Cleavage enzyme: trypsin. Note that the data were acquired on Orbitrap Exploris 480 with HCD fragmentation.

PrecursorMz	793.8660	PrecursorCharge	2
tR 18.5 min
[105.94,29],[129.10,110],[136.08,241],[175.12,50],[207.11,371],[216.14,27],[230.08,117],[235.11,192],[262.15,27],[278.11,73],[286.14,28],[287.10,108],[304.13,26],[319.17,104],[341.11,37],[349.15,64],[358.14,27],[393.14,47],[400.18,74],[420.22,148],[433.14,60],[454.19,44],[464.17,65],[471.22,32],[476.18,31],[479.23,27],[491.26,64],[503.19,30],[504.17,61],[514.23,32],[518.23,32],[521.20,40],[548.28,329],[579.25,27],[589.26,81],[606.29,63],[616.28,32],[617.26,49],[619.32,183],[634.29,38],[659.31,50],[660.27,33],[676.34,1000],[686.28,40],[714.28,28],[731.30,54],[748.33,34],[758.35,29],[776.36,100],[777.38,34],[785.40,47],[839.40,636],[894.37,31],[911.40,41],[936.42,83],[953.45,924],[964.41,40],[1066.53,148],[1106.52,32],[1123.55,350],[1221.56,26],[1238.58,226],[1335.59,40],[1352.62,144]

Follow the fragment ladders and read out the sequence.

From precursor m/z 793.8660 and charge 2+, the neutral mass comes to 1585.717 Da.

y ladder, starting at 19.018 for water plus a proton, read from the C-terminus:
y1 175.12: +156.10 = R
y2 262.15: +87.03 = S
y3 319.17: +57.02 = G
y4 420.22: +101.05 = T
y5 491.26: +71.04 = A
y6 548.28: +57.02 = G
y7 619.32: +71.04 = A
y8 676.34: +57.02 = G
y9 839.40: +163.06 = Y
y10 953.45: +114.05 = N
y11 1066.53: +113.08 = L/I
y12 1123.55: +57.02 = G
y13 1238.58: +115.03 = D
y14 1352.62: +114.04 = N
MH+ exceeds the last y ion by 234.10, corresponding to perhaps A + Y, or F + S, or H + P (order unknown)

Reading from the N-terminal end, the b series starts at a proton (1.007):
b2 235.11: +234.10 = perhaps A + Y, or F + S, or H + P (order unknown)
b3 349.15: +114.04 = N
b4 464.17: +115.02 = D
b5 521.20: +57.03 = G
b6 634.29: +113.09 = L/I
b7 748.33: +114.04 = N
b8 911.40: +163.07 = Y

Result: {234.10}NDGLNYGAGATGSR, incomplete where a mass is shown. Leu and Ile weigh the same, so both are written L.

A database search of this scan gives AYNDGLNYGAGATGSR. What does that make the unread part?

234.10: AY, 234.100 by calculation
Its calculated mass is 1585.712 Da, and the precursor gives 1585.717.

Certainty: very strong
Explained peaks: 136.08: immonium Y, 175.12: y1, 207.11: a2, 230.08: int(ND), 235.11: b2, 262.15: y2, 278.11: int(YN), 286.14: int(DGL), 287.10: int(NDG), 319.17: y3, 349.15: b3, 393.14: int(YND), 400.18: int(NDGL), 420.22: y4, 464.17: b4, 491.26: y5, 503.19: b5-H2O, 504.17: b5-NH3, 521.20: b5, 548.28: y6, 606.29: a6, 616.28: b6-H2O, 617.26: b6-NH3, 619.32: y7, 634.29: b6, 659.31: y8-NH3, 676.34: y8, 731.30: b7-NH3, 748.33: b7, 839.40: y9, 894.37: b8-NH3, 911.40: b8, 936.42: y10-NH3, 953.45: y10, 1066.53: y11, 1106.52: y12-NH3, 1123.55: y12, 1221.56: y13-NH3, 1238.58: y13, 1335.59: y14-NH3, 1352.62: y14